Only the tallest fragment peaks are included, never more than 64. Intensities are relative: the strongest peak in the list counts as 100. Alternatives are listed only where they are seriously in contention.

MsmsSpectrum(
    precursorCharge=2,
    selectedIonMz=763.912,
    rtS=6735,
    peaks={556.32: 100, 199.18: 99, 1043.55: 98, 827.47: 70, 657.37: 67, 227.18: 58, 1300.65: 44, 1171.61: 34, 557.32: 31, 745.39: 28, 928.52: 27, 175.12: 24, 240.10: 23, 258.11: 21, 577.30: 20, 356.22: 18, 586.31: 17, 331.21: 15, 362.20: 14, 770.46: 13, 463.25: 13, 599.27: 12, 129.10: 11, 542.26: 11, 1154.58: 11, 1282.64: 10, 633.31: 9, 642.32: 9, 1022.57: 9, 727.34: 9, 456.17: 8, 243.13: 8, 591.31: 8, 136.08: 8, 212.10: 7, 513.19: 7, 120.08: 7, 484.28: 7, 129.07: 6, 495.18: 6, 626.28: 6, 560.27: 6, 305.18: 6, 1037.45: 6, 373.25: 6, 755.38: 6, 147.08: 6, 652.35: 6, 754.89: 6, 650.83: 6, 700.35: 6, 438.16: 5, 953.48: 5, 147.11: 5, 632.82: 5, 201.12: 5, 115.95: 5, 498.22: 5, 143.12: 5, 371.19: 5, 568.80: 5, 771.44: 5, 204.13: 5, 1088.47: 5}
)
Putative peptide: LIEQN[+0.9840]TGLTPQGVR (very strong)
Formula: C65H111N19O23
Theoretical neutral mass: 1525.8100 Da
Explained intensity: 72%
Bond coverage: 10 of 13
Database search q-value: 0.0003
Precursor neutral mass: 1525.809 Da
Assignments:
556.32,y5+
199.18,a2+
1043.55,y10+
827.47,y8+
657.37,y6+
227.18,b2+
1300.65,y12+
1171.61,y11+
928.52,y9+
175.12,y1+
240.10,int. EQ-H2O
258.11,int. EQ
577.30,y11-H2O++
356.22,b3+
586.31,y11++
331.21,y3+
770.46,y7+
1154.58,y11-NH3+
1282.64,y12-H2O+
642.32,y12-NH3++
243.13,int. IE
484.28,b4+
650.83,y12++
700.35,b6+
371.19,int. IEQ

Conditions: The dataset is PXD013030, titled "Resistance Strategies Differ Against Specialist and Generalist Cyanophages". Experimental condition: organism: Synechococcus; treatment: cyanophage infection. Protease for the digest: trypsin. Fragmentation: HCD; instrument: Q Exactive.